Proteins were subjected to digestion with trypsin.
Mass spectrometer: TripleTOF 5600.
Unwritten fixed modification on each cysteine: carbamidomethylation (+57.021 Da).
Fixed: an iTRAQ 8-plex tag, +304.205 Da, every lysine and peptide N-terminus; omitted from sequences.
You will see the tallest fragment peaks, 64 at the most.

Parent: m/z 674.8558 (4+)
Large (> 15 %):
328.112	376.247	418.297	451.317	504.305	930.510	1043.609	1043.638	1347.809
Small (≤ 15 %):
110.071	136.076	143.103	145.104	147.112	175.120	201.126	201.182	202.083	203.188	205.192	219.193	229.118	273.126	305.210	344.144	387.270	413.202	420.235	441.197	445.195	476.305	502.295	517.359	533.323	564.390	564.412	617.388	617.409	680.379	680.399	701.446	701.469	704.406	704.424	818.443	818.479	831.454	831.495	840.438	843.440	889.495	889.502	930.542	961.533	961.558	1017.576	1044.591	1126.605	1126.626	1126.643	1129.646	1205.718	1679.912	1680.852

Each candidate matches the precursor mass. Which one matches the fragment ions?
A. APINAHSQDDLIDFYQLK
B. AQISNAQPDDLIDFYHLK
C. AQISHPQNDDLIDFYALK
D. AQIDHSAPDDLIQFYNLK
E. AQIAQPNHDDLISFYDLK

The answer is B, AQISNAQPDDLIDFYHLK.

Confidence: firm
Fragment matches: Imm-H 110.071, Imm-Y 136.076, intact tag 305.210, internal-PDD 328.112, internal-DDL 344.144, b1 376.247, internal-PDDL 441.197, y1 451.317, a2 476.305, b2 504.305, y2 564.412, b3 617.388, y3 701.469, b4 704.424, b5 818.479, y11-H2O++ 831.454, y11++ 840.438, b6 889.502, b7 1017.576, y6 1126.626, y11 1679.912